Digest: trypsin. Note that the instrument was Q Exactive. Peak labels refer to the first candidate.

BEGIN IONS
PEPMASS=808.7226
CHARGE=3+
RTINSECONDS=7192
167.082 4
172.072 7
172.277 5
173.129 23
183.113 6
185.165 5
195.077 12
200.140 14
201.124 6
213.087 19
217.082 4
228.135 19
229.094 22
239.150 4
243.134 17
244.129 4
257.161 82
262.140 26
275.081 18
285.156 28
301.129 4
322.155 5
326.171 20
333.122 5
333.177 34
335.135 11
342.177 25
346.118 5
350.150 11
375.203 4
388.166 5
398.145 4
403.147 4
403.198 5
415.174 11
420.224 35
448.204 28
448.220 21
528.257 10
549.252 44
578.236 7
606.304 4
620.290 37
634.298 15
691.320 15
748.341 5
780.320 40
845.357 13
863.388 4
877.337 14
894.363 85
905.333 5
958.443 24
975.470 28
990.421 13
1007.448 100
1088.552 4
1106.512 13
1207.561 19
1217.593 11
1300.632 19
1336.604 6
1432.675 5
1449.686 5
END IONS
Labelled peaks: y2 (262.140), y3 (333.177), y4 (448.204), y5 (549.252), y6 (620.290), y7 (780.320), y8 (894.363), y9 (1007.448), y10 (1106.512), y11 (1207.561), y12 (1336.604), y13 (1449.686), b3 (172.072), b4 (285.156), b5 (448.220), b6 (634.298), b7 (748.341), b9 (975.470), b10 (1088.552), b11 (1217.593), y2-H2O (244.129), y8-NH3 (877.337), y9-NH3 (990.421), y13-NH3 (1432.675), b8-NH3 (845.357), b9-NH3 (958.443), b12-H2O (1300.632), a4 (257.161), a5 (420.224), a6 (606.304), internal-TV-CO (173.129), internal-TV-H2O (183.113), internal-NI-CO (200.140), internal-TV (201.124), internal-TD (217.082), internal-NI (228.135), internal-NN (229.094), internal-LE (243.134), internal-NC(+57.02) (275.081), internal-WN (301.129), internal-YW-CO (322.155), internal-C(+57.02)AT (333.122), internal-NNI (342.177), internal-NC(+57.02)A (346.118), internal-YW (350.150), internal-LNC(+57.02) (388.166), internal-TDAD (403.147), internal-WNN (415.174), internal-WNNI (528.257), internal-YWNN (578.236)
Call: GGGIYWNNILETVLNC(+57.02)ATDADK 0.99
Calculated monoisotopic mass: 2423.1427 Da | Matched intensity: 89% | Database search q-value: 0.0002 | Measured neutral mass: 2423.146 Da | Residues the ladder does not order: N8-I9, D21-K22